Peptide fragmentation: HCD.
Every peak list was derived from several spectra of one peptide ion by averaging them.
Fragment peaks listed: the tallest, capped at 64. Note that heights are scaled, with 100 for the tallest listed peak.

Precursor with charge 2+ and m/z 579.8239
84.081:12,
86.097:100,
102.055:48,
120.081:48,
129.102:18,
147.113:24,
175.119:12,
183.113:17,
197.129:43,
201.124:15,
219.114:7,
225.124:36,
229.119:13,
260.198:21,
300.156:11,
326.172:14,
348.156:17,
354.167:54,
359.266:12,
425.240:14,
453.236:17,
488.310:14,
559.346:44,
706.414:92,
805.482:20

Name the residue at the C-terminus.
The residue is lysine (K).

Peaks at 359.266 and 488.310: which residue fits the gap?
The residue mass of glutamate (E) is 129.043, which matches the gap of 129.044.

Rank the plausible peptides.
{"Q[Gln->pyro-Glu]LEVFAEVLK": "99%"}

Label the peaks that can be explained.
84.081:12 [K-17 immonium],
86.097:100 [L/I immonium],
102.055:48 [E immonium],
120.081:48 [F immonium],
129.102:18 [y1-18],
147.113:24 [y1],
175.119:12 [?],
183.113:17 [?],
197.129:43 [a2],
201.124:15 [internal EV-28],
219.114:7 [internal FA],
225.124:36 [b2],
229.119:13 [internal EV],
260.198:21 [y2],
300.156:11 [internal AEV],
326.172:14 [a3],
348.156:17 [internal FAE],
354.167:54 [b3],
359.266:12 [y3],
425.240:14 [a4],
453.236:17 [b4],
488.310:14 [y4],
559.346:44 [y5],
706.414:92 [y6],
805.482:20 [y7]

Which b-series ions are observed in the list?
b2, b3 and b4.

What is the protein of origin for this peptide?
Uncharacterized HTH-type transcriptional regulator YeiE (yeiE, P0ACR4), residues 7 to 16.

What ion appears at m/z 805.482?
The peak at m/z 805.482 is the ion y7, which here means the last 7 residues (VFAEVLK), charge 1+.